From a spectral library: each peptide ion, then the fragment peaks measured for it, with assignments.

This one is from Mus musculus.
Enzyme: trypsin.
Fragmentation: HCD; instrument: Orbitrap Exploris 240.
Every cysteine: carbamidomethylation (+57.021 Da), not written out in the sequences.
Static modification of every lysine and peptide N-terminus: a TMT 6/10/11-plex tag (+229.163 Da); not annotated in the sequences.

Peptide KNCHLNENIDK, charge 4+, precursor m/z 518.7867
- {499.777, 1000} b_4++
- {485.779, 717}
- {491.295, 703} y_2+
- {376.270, 515} y_1+
- {324.189, 482}
- {431.248, 322} b_3++
- {110.070, 285} immonium H
- {230.166, 274} whole tag
- {417.251, 225}
- {613.338, 209} b_6++
- {409.228, 202} b_6+++
- {604.377, 166} y_3+
- {556.318, 163} b_5++
- {452.242, 101} b_7+++
- {542.321, 100}
- {718.418, 99} y_4+
- {333.520, 98} b_4+++
- {734.878, 94} b_8++
- {677.858, 88} b_7++
- {614.361, 66}
- {663.861, 53}
- {484.580, 51}
- {399.897, 51}
- {726.365, 50} b_8-NH3++
- {244.089, 50} int NE
- {394.221, 47}
- {351.234, 46} b_2++
- {361.883, 46}
- {200.136, 41} int LN-CO
- {454.272, 41}
- {830.434, 40} y_5-NH3+
- {371.215, 40} b_5+++
- {226.079, 39} int NE-H2O
- {469.573, 38}
- {812.428, 37}
- {475.248, 37}
- {599.340, 37}
- {712.367, 36}
- {701.392, 34} y_4-NH3+
- {228.131, 33} int LN
- {847.459, 32} y_5+
- {385.744, 32}
- {442.910, 31}
- {729.385, 31}
- {499.276, 31}
- {861.488, 31} b_3+
- {564.831, 30}
- {833.493, 30} a_3+
- {490.255, 28} b_8+++
- {473.286, 28} y_2-H2O+
- {216.095, 28} int NE-CO
- {477.783, 27}
- {318.513, 27}
- {437.235, 27}
- {816.434, 26}
- {403.225, 26}
- {359.747, 25}
- {720.882, 24}
- {841.421, 23}
- {507.601, 23}
- {507.269, 22}
- {998.548, 22} b_4+
- {330.265, 22}
- {446.567, 22}
Chance of being right: 99%

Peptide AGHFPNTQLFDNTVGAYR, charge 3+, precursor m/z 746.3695
- {495.280, 1000} b_3+
- {642.346, 841} b_4+
- {120.079, 618} immonium F
- {614.352, 454} a_4+
- {780.386, 396} y_7+
- {1042.477, 374} y_9+
- {467.286, 366} a_3+
- {895.411, 281} y_8+
- {212.100, 247} int PN
- {1155.558, 227} y_10+
- {110.070, 213} immonium H
- {376.270, 211}
- {230.166, 206} whole tag
- {358.223, 206} b_2+
- {175.116, 163} y_1+
- {466.233, 153} y_4+
- {468.741, 150} b_7-H2O++
- {295.135, 149} int PNT-H2O
- {313.146, 126} int PNT
- {595.331, 124}
- {234.146, 124}
- {321.677, 121} b_4++
- {248.144, 113} b_3++
- {565.300, 111} y_5+
- {666.346, 100} y_6+
- {427.223, 98} b_6++
- {136.074, 88} immonium Y
- {477.746, 88} b_7++
- {489.352, 87}
- {321.151, 87} y_2-NH3+
- {541.774, 86} b_8++
- {298.169, 84}
- {1266.592, 83} y_11-NH3+
- {184.105, 83} int PN-CO
- {458.274, 78}
- {560.388, 73}
- {441.202, 73} int PNTQ
- {216.095, 68} int NT
- {451.291, 67}
- {742.397, 67}
- {1384.661, 64} y_12+
- {301.202, 62} b_1+
- {832.496, 62}
- {230.110, 60} int TQ
- {167.079, 58}
- {445.219, 58}
- {853.438, 56} b_6+
- {198.084, 56} int NT-H2O
- {533.266, 55} b_8-NH3++
- {413.226, 54}
- {763.359, 53} y_7-NH3+
- {345.192, 53}
- {532.769, 52} b_8-H2O++
- {477.255, 52}
- {330.172, 52}
- {486.259, 50}
- {826.436, 49}
- {731.447, 48}
- {825.434, 48}
- {878.388, 47} y_8-NH3+
- {115.085, 47}
- {1283.613, 46} y_11+
- {449.207, 45} y_4-NH3+
- {603.393, 42}
Chance of being right: 99%

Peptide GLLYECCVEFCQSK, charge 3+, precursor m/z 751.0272
- {513.352, 1000} b_3+
- {676.411, 907} b_4+
- {805.452, 774} b_5+
- {463.300, 710} y_2+
- {133.041, 668} immonium C(cam)
- {591.357, 505} y_3+
- {120.079, 393} immonium F
- {1034.500, 381}
- {136.074, 361} immonium Y
- {376.270, 353} y_1+
- {898.450, 346} y_5+
- {230.166, 296} whole tag
- {965.480, 284} b_6+
- {400.269, 284} b_2+
- {1125.507, 242} b_7+
- {574.330, 220} y_3-NH3+
- {1027.490, 210} y_6+
- {874.472, 197}
- {1097.512, 196} a_7+
- {178.062, 183}
- {937.485, 154} a_6+
- {777.457, 130} a_5+
- {403.230, 110}
- {648.418, 110} a_4+
- {165.100, 108}
- {1353.613, 104} b_9+
- {232.108, 103} int CV-CO
- {293.109, 97} int YE
- {372.275, 90} a_2+
- {485.357, 86} a_3+
- {116.015, 71}
- {289.092, 68} int CQ
- {1224.574, 68} b_8+
- {181.058, 67}
- {1009.479, 63} y_6-H2O+
- {287.187, 61} b_1+
- {734.357, 59} y_4-NH3+
- {229.115, 53} int VE
- {249.119, 53}
- {573.348, 53} y_3-H2O+
- {139.048, 52}
- {338.710, 51}
- {1196.580, 50} a_8+
- {231.109, 50}
- {272.066, 49}
- {321.064, 47} int CC
- {308.102, 45} int FC
- {943.492, 43}
- {982.507, 39}
- {260.102, 37} int CV
- {389.143, 36} int CVE
- {367.682, 35} y_4-NH3++
- {437.741, 34}
- {420.131, 34} int CCV
- {259.104, 33}
- {268.088, 32}
- {250.078, 32}
- {230.056, 32}
- {329.123, 31}
- {199.068, 31}
- {822.478, 30}
- {161.035, 29}
- {287.176, 28} y_3-H2O++
- {472.251, 27}
Chance of being right: 99%

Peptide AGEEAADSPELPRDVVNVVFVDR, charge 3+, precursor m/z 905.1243
- {873.400, 1000} b_7+
- {920.983, 967} y_16++
- {175.116, 911} y_1+
- {990.480, 372} b_17++
- {764.423, 336} y_13++
- {960.430, 327} b_8+
- {1397.729, 315} y_12-NH3+
- {230.166, 306} whole tag
- {616.304, 267} b_4+
- {687.338, 259} b_5+
- {1278.616, 254}
- {1186.521, 222} b_10+
- {487.263, 217} b_3+
- {1046.581, 204} y_9+
- {758.374, 194} b_6+
- {1040.013, 179} b_18++
- {301.202, 152} b_1+
- {1161.605, 139} y_10+
- {273.115, 138} y_2-NH3+
- {848.446, 128} y_7+
- {834.393, 128} b_14++
- {120.079, 128} immonium F
- {1270.117, 126} b_22++
- {947.514, 126} y_8+
- {273.208, 117} a_1+
- {1026.516, 116}
- {707.882, 116} y_12++
- {227.099, 116} int PE
- {1089.546, 113} b_19++
- {1207.083, 105} y_22++
- {942.418, 100} b_8-H2O+
- {1299.601, 99} b_11+
- {912.476, 95} y_16-NH3++
- {588.307, 95} a_4+
- {1243.103, 94}
- {536.275, 92} y_4+
- {314.129, 88} int SPE
- {1049.531, 85} y_19++
- {933.460, 83} b_16++
- {1666.841, 82}
- {112.085, 82} immonium R-NH3
- {635.341, 78} y_5+
- {352.156, 78}
- {1026.016, 77}
- {883.928, 75} b_15++
- {158.090, 73} y_1-NH3+
- {877.470, 73} y_15++
- {1354.719, 68}
- {899.450, 67} parent-NH3+++
- {734.405, 65} y_6+
- {451.222, 63}
- {519.246, 62} y_4-NH3+
- {116.069, 60}
- {290.141, 57} y_2+
- {358.223, 56} b_2+
- {1278.120, 55}
- {199.104, 54} int PE-CO
- {1114.052, 54} y_20++
- {459.269, 53} a_3+
- {659.349, 52} a_5+
- {831.421, 52} y_7-NH3+
- {1242.600, 51}
- {1158.530, 51} a_10+
- {1163.582, 51}
Chance of being right: 99%